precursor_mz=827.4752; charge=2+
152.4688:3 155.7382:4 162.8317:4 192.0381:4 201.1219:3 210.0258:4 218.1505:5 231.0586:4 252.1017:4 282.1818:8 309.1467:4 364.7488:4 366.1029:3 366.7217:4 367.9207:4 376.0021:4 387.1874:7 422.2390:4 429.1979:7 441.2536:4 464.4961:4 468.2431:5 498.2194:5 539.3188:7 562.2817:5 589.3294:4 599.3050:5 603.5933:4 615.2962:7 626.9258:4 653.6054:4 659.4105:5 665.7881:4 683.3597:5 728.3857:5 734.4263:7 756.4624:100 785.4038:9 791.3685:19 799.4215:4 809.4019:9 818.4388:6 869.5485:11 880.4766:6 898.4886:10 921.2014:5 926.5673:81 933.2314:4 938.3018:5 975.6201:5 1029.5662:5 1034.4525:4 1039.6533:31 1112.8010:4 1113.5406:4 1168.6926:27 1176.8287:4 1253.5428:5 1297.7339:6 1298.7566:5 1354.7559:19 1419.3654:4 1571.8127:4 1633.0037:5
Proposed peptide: VSLGEELGLPAGTLVAK
Assignment confidence: confident
Close rivals: nothing close
PTMs: none; Mass error: +0.6 ppm; Bond coverage: 10 of 16; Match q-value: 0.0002; Organism: Dehalococcoides mccartyi; Order not shown by the fragments: V1-S2, A11-V15, A16-K17
Interpreted peaks: 201.12 is y2-NH3+, 218.15 is y2+, 282.18 is b3-H2O+, 387.19 is internal SLGE, 429.20 is internal LGEE, 468.24 is b5-H2O+, 539.32 is internal PAGTLV, 615.30 is b6+, 659.41 is y7+, 728.39 is b7+, 734.43 is y15++, 756.46 is y8+, 785.40 is b8+, 869.55 is y9+, 880.48 is b9-H2O+, 898.49 is b9+, 926.57 is y10+, 1039.65 is y11+, 1168.69 is y12+, 1297.73 is y13+, 1354.76 is y14+

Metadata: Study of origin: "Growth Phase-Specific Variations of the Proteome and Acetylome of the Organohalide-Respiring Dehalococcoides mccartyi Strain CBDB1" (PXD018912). Source organism: Dehalococcoides mccartyi CBDB1. The sample: strain: CBDB1; material: cells; medium: carbonate-buffered synthetic medium with acetate, hydrogen and 1,2,3-trichlorobenzene. Enzymatic digestion was performed using trypsin.